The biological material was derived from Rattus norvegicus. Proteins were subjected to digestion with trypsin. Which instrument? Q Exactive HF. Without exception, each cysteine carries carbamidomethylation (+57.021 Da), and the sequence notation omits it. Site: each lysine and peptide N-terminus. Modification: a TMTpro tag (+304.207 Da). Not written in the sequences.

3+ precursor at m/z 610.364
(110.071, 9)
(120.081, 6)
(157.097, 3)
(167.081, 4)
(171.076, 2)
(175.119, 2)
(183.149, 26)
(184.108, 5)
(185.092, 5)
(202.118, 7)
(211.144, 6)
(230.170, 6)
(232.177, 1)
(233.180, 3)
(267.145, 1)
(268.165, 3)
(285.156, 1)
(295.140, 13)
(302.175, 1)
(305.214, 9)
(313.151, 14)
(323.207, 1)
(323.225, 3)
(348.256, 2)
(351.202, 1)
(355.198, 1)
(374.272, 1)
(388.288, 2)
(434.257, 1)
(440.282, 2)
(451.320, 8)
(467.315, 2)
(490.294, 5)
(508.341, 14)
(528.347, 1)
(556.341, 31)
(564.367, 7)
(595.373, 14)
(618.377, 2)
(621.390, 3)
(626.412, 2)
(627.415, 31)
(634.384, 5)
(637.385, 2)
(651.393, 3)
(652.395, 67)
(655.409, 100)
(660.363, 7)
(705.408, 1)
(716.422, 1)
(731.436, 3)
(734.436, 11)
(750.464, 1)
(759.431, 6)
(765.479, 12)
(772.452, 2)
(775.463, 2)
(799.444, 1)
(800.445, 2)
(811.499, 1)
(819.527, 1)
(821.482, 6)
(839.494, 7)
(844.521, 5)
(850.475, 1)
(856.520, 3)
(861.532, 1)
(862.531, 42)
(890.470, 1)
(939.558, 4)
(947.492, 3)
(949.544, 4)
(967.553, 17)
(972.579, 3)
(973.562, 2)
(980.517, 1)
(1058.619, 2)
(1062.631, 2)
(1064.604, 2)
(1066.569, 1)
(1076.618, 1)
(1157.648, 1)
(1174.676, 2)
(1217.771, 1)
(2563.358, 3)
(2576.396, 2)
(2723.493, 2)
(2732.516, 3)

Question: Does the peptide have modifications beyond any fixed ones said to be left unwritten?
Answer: No reportable modification.

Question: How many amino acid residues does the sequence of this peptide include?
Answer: The peptide has 13 residues.

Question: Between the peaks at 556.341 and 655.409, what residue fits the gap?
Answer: Gap: 99.068 | Match: valine (V) | Residue mass: 99.068

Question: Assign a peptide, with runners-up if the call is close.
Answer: PPGVPSQPIGSGK, 99%

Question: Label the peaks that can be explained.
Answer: y1+ at 451.320, y2+ at 508.341, y3+ at 595.373, y4+ at 652.395, y5+ at 765.479, y6+ at 862.531, y9+ at 1174.676, b3+ at 556.341, b4+ at 655.409, b6+ at 839.494, b7+ at 967.553, b8+ at 1064.604, y4-H2O+ at 634.384, y6-H2O+ at 844.521, y7-H2O+ at 972.579, y7-NH3+ at 973.562, y9-NH3+ at 1157.648, y12-H2O++ at 705.408, b6-H2O+ at 821.482, b7-H2O+ at 949.544, a1+ at 374.272, a3+ at 528.347, a4+ at 627.415, a6+ at 811.499, a7+ at 939.558, internal GV at 157.097, internal PS-H2O at 167.081, internal PI-CO at 183.149, internal PS at 185.092, internal PI at 211.144, internal PIG at 268.165, internal PSQ-H2O at 295.140, internal PSQ at 313.151, internal PGVP at 351.202, internal PIGS at 355.198, tag ion at 305.214

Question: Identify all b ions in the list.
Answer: b3, b4, b6, b7 and b8.

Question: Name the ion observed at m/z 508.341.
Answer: The ion at m/z 508.341 is y2+, corresponding to the last 2 residues (GK), charge 1+.